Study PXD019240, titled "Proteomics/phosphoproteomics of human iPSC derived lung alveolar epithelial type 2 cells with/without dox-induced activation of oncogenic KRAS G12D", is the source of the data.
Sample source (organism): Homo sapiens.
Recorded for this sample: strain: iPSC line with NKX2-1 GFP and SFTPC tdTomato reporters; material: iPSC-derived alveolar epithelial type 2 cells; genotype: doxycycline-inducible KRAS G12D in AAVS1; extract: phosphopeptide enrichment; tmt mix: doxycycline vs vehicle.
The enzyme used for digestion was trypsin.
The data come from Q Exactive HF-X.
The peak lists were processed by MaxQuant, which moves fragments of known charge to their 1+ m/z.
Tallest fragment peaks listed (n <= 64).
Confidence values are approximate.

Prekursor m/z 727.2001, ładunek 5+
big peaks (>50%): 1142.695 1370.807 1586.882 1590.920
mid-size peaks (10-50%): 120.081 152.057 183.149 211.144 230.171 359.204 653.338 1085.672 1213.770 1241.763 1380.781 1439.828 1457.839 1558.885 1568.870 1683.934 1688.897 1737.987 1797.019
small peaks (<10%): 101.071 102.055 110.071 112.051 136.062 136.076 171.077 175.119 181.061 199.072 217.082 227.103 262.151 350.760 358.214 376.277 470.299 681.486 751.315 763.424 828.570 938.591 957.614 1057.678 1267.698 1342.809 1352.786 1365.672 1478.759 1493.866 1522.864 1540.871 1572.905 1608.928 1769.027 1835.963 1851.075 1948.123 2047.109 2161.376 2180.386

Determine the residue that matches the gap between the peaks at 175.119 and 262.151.
gap=87.032; residue=serine (S); residue mass=87.032

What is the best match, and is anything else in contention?
[TMT6plex]-LK[TMT6plex]QEQGVESEPLFPILK[TMT6plex]QEPQS[Phospho]PSR [99%]

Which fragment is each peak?
175.12 y1, 262.15 y2, 359.20 y3, 751.32 y6, 1365.67 y9, 1478.76 y10, 1688.90 y12, 1835.96 y13, 350.76 b2++, 828.57 b3, 957.61 b4, 1085.67 b5, 1142.70 b6, 1241.76 b7, 1370.81 b8, 1457.84 b9, 1586.88 b10, 1683.93 b11, 1797.02 b12, 653.34 y6-H3PO4, 1267.70 y9-H3PO4, 1380.78 y10-H3PO4, 1493.87 y11-H3PO4, 1590.92 y12-H3PO4, 1737.99 y13-H3PO4, 1851.08 y14-H3PO4, 1948.12 y15-H3PO4, 1352.79 b8-H2O, 1439.83 b9-H2O, 1568.87 b10-H2O, 1057.68 a5, 1213.77 a7, 1342.81 a8, 1558.89 a10, 1769.03 a12, 183.15 int PL-CO, 199.07 int ES-H2O, 211.14 int PL, 217.08 int ES, 227.10 int EP, 358.21 int PLF, 681.49 int PILK[TMT6plex], 938.59 int PILK[TMT6plex]QE, 101.07 imm. Q, 102.06 imm. E, 120.08 imm. F, 230.17 tag ion